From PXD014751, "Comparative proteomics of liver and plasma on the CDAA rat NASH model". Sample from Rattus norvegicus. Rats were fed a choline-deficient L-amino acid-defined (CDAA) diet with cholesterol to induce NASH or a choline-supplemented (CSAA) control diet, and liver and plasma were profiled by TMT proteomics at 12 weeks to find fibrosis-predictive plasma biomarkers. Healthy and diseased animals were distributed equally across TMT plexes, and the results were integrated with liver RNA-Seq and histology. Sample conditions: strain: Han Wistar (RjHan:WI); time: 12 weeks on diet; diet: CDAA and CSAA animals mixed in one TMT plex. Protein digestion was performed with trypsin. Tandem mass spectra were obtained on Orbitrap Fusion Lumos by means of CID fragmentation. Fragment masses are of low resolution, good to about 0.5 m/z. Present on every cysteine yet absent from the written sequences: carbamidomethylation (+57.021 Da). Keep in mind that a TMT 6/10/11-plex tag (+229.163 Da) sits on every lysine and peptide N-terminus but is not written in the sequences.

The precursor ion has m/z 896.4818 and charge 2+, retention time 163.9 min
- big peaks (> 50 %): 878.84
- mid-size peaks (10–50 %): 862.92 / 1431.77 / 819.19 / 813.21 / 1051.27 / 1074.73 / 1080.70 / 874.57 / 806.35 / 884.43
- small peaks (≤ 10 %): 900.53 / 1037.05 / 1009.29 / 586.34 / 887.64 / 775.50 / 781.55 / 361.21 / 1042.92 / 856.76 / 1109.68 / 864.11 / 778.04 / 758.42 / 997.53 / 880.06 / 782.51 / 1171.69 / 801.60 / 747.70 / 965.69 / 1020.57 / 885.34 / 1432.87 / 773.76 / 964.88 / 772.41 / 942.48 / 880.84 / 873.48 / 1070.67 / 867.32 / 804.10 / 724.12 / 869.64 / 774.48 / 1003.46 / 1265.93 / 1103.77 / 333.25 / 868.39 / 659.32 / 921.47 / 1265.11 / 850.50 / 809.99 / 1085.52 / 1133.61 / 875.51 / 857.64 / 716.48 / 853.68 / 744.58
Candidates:
1. MPYTQAVINEIQR: high
Modified residues: only the fixed ones | Chemical formula: C76[13C]4H131N20[15N]O23S | Matched intensity: 16% | Bonds covered: 7 of 12 | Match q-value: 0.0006 | Neutral mass: 1790.949 Da | Residues whose order the peaks leave open: P2-Y3, N9-R13
Peak assignments:
| m/z | ion |
|---|---|
| 659.32 | y5 |
| 772.41 | y6 |
| 942.48 | y8 |
| 1070.67 | y9 |
| 1171.69 | y10 |
| 586.34 | y10^2 |
| 1431.77 | y12 |
| 716.48 | y12^2 |
| 361.21 | b1 |
| 850.50 | b5 |
| 921.47 | b6 |
| 1020.57 | b7 |
| 1133.61 | b8 |
| 1003.46 | b7-NH3 |
| 333.25 | a1 |
| 1432.87 | y12 M+1 |